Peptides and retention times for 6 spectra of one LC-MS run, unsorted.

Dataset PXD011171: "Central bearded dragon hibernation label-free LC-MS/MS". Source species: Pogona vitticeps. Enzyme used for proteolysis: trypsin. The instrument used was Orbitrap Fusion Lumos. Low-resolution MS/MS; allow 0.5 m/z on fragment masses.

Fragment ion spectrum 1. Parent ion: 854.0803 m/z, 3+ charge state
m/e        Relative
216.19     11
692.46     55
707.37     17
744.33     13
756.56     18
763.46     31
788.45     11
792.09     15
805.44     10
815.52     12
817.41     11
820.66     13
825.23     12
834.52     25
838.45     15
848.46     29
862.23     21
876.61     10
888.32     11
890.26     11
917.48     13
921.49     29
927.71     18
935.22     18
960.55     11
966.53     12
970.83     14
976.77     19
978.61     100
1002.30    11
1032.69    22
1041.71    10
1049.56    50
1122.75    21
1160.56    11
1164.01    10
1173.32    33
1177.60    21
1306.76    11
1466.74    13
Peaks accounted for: 692.46 [y6], 763.46 [y7], 834.52 [y8], 921.49 [y9], 978.61 [y10], 1049.56 [y11], 1177.60 [y12], 1306.76 [y13], 1466.74 [y14], 862.23 [y16 2+], 927.71 [y17 2+], 1122.75 [y20 2+], 1173.32 [y21 2+], 825.23 [y22 3+], 216.19 [b2], 707.37 [b6], 838.45 [b7], 966.53 [b8], 756.56 [b12 2+], 792.09 [b13 2+], 820.66 [b14 2+], 935.22 [b17 2+], 817.41 [y8-NH3], 960.55 [y10-H2O], 1160.56 [y12-NH3], 848.46 [precursor-H2O 3+]
Best match: SKTYQVMKQC[+57.0215]EQAGSAAPSVFSR
Posterior probability: 0.99
Runners-up: none in contention
RT (min): 45.0

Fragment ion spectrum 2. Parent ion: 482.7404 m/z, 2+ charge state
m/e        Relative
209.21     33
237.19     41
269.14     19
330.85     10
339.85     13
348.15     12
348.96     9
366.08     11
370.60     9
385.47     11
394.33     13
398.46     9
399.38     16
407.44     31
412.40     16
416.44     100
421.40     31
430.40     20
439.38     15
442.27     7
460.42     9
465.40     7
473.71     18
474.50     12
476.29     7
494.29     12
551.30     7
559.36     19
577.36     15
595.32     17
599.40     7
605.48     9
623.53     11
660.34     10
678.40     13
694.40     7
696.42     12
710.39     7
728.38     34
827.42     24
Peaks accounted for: 269.14 [y2], 599.40 [y5], 728.38 [y6], 827.42 [y7], 237.19 [b2], 366.08 [b3], 494.29 [b4], 595.32 [b5], 696.42 [b6], 430.40 [b7 2+], 710.39 [y6-H2O], 348.15 [b3-H2O], 476.29 [b4-H2O], 577.36 [b5-H2O], 678.40 [b6-H2O], 209.21 [a2], 473.71 [precursor-H2O 2+]
Best match: HVEKTTYS
Posterior probability: 0.99
Runners-up: none in contention
RT (min): 26.6

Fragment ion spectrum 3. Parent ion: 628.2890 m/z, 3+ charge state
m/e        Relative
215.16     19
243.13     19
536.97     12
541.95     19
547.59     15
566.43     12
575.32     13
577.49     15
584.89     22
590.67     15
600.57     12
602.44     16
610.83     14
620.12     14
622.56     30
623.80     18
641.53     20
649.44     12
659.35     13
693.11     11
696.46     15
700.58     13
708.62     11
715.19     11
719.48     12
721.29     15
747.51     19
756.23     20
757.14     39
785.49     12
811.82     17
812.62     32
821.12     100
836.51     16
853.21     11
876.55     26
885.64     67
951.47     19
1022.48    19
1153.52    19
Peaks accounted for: 836.51 [y7], 951.47 [y8], 1022.48 [y9], 1153.52 [y10], 577.49 [y10 2+], 641.53 [y11 2+], 756.23 [y13 2+], 821.12 [y14 2+], 885.64 [y15 2+], 590.67 [y15 3+], 243.13 [b2], 747.51 [y13-H2O 2+], 876.55 [y15-H2O 2+], 215.16 [a2], 622.56 [precursor-H2O 3+]
Best match: LEETEKMADESERGMK
Posterior probability: 0.99
Runners-up: none in contention
RT (min): 36.9

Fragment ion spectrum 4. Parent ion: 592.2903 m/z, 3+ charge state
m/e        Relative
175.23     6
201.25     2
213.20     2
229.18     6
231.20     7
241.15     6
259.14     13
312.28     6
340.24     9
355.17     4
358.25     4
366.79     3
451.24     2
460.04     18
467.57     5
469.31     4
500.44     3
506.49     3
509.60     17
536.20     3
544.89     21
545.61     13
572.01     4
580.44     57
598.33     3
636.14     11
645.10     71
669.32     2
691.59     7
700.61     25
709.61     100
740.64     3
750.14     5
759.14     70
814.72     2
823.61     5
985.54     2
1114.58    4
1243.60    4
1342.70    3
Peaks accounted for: 175.23 [y1], 366.79 [y6 2+], 460.04 [y8 2+], 509.60 [y9 2+], 544.89 [y10 2+], 580.44 [y11 2+], 645.10 [y12 2+], 709.61 [y13 2+], 759.14 [y14 2+], 506.49 [y14 3+], 823.61 [y15 2+], 259.14 [b2], 358.25 [b3], 636.14 [y12-H2O 2+], 700.61 [y13-H2O 2+], 750.14 [y14-H2O 2+], 241.15 [b2-H2O], 469.31 [b4-H2O], 598.33 [b5-H2O], 669.32 [b6-H2O], 231.20 [a2], 340.24 [b3-H2O or y9 3+]
Best match: EEVEEAAVGESAKRDR
Posterior probability: 0.99
Runners-up: none in contention
RT (min): 34.6

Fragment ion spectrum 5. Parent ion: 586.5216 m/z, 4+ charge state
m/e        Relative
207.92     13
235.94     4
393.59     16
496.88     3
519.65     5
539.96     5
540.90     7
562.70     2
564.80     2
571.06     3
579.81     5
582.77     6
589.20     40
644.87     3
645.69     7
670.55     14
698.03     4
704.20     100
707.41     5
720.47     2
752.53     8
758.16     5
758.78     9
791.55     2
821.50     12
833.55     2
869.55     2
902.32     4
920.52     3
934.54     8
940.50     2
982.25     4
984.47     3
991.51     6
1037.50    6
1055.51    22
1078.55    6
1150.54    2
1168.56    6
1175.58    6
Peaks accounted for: 791.55 [y6], 920.52 [y7], 991.51 [y8], 1078.55 [y9], 539.96 [y9 2+], 1175.58 [y10], 644.87 [y11 2+], 940.50 [b8], 1055.51 [b9], 1168.56 [b10], 1037.50 [b9-H2O], 1150.54 [b10-H2O]
Best match: AYTGREFDDLPSAEQREAC[+57.0215]K
Posterior probability: 0.99
Runners-up: none in contention
RT (min): 43.9

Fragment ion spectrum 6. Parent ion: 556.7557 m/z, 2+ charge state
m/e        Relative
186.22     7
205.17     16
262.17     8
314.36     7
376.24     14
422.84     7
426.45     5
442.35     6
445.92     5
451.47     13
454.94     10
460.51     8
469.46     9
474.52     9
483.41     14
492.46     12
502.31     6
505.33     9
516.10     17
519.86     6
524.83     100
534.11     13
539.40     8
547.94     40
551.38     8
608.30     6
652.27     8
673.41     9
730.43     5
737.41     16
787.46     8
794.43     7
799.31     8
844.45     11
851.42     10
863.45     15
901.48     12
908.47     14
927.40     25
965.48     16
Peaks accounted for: 262.17 [y2], 376.24 [y4], 505.33 [y5], 608.30 [b5], 737.41 [b6], 794.43 [b7], 851.42 [b8], 547.94 [precursor-H2O 2+]
Best match: [+42.0106]-M[+15.9949]ASFIEGGSR
Posterior probability: 0.95
Runners-up: none in contention
RT (min): 27.0